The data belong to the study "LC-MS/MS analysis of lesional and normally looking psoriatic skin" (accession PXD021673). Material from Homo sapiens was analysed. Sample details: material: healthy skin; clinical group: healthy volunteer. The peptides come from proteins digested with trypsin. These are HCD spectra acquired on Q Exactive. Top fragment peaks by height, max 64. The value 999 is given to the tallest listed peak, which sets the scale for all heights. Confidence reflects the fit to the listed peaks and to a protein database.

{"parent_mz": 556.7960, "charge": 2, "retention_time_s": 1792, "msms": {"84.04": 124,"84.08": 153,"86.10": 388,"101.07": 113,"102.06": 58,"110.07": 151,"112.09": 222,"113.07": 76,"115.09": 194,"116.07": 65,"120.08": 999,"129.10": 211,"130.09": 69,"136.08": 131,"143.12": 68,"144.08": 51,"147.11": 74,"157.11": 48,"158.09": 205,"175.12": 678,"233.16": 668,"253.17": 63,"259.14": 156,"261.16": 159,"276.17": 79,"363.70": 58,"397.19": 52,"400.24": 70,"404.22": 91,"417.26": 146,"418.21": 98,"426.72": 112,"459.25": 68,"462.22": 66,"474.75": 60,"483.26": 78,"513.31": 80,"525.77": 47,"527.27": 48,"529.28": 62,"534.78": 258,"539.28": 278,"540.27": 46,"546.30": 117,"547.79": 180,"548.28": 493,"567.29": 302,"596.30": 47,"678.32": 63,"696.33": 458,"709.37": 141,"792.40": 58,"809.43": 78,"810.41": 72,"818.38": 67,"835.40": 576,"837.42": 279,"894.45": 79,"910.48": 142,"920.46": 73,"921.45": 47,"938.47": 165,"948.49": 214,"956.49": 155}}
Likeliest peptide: FLREYQTR
Probability: 0.99
Close rivals: none in contention
PTMs: none
Chemical formula: C50H77N15O14
Theoretical neutral mass: 1111.5774 Da
Mass error: +0.0 ppm
Backbone bonds with an ion: 7 of 7
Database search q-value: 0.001
Observed mass: 1111.577 Da
Cleavage: one end was not made by the enzyme
Stretches of unproven order: none
Peak identities: immonium E-H2O = 84.04; immonium L/I = 86.10; immonium Q = 101.07; immonium E = 102.06; immonium R-NH3 = 112.09; immonium F = 120.08; immonium Y = 136.08; y1-H2O = 157.11; y1-NH3 = 158.09; y1 = 175.12; a2 = 233.16; y2-NH3 = 259.14; b2 = 261.16; y2 = 276.17; b3-NH3 = 400.24; y3 = 404.22; b3 = 417.26; y6-NH3++ = 418.21; y6++ = 426.72; y7-NH3++ = 474.75; y7++ = 483.26; b4-NH3 = 529.28; b4 = 546.30; parent-H2O++ = 547.79; parent-NH3++ = 548.28; y4 = 567.29; y5-H2O = 678.32; y5 = 696.33; b5 = 709.37; a6 = 809.43; y6-NH3 = 835.40; b6 = 837.42; a7 = 910.48; b7-H2O = 920.46; b7-NH3 = 921.45; b7 = 938.47; y7-NH3 = 948.49